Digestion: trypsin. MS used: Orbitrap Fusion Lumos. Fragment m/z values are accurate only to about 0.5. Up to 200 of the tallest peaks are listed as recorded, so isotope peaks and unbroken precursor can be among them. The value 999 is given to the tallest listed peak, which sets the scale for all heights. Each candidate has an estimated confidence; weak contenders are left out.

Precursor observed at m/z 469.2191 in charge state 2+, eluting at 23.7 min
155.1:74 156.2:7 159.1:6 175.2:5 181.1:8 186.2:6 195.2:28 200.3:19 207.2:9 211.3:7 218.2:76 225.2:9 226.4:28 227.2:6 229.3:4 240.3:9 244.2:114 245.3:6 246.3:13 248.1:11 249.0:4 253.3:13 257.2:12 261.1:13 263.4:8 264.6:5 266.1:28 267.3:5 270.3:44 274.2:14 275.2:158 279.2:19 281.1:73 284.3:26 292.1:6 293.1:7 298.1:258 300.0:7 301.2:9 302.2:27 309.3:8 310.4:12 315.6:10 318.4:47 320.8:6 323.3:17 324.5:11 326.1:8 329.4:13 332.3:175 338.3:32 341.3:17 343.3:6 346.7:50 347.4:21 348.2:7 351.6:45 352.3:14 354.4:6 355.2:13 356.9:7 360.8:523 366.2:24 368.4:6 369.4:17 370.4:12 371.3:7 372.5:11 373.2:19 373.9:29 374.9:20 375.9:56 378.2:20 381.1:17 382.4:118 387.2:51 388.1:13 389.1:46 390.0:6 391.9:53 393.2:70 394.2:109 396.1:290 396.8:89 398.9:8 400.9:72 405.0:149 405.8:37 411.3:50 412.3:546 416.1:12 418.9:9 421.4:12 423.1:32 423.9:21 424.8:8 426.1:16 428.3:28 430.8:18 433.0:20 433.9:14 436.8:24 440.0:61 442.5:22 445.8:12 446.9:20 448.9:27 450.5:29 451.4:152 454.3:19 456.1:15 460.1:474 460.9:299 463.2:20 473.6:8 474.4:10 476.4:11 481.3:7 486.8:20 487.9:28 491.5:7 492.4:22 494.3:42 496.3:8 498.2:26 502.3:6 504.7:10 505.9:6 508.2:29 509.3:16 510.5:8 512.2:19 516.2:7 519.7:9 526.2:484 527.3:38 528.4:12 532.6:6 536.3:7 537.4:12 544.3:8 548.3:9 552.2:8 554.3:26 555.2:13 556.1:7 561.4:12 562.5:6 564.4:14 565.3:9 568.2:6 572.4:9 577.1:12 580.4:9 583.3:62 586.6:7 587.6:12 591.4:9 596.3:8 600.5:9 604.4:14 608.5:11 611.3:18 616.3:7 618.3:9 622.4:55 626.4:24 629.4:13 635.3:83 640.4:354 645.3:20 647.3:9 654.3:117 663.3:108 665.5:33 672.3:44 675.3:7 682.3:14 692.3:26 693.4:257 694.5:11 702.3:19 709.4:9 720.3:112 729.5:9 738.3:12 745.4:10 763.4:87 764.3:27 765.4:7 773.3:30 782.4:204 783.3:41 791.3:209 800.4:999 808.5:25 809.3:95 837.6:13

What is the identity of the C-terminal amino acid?
Residue: lysine (K).

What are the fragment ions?
218.2: y2
275.2: y3
298.1: b2
332.3: b5++
360.8: b6++
393.2: b3-H2O
394.2: b3-NH3 or y4-H2O
411.3: b3
412.3: y4
460.1: prec-H2O++
508.2: b4-H2O
526.2: b4
622.4: y6-H2O
635.3: a5
640.4: y6
663.3: b5
692.3: a6
720.3: b6
763.4: a7
773.3: b7-H2O
782.4: y7-H2O
791.3: b7
800.4: y7

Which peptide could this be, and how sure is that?
HC(+57.02)LDHGAK
Reliability: confident, 99%